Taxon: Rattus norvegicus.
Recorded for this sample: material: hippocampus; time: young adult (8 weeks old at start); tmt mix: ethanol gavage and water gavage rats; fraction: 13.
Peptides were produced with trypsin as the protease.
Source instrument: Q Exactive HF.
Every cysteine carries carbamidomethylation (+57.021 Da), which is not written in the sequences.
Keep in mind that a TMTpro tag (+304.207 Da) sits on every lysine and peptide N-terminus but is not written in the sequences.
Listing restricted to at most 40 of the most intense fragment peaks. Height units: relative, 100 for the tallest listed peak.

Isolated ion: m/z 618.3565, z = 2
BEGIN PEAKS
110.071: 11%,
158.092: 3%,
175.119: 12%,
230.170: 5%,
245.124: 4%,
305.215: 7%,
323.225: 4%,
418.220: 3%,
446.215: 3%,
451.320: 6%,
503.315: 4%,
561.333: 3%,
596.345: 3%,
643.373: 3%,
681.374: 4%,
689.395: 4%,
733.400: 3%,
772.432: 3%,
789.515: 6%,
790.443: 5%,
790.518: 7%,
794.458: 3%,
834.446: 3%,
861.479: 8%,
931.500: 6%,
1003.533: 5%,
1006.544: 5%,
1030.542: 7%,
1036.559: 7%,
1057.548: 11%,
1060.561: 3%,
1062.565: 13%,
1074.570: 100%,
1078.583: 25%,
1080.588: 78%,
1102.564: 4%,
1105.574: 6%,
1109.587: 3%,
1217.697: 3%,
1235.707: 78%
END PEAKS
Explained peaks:
- y_1, 175.119
- y_6, 733.400
- y_7, 834.446
- b_2, 503.315
- b_3, 689.395
- b_4, 790.443
- b_5, 861.479
- y_1-NH3, 158.092
- y_2-NH3, 245.124
- b_4-H2O, 772.432
- precursor, 1235.707
- intact tag, 305.215
Candidate sequences:
1. PTWTALSR (90%)
Calculated monoisotopic mass: 1234.6995 Da
Precursor mass error: -0.8 ppm
Bond coverage: 6 of 7
Protein: Sodium/potassium-transporting ATPase subunit alpha-2 (Atp1a2, P06686)
Neutral mass: 1234.698 Da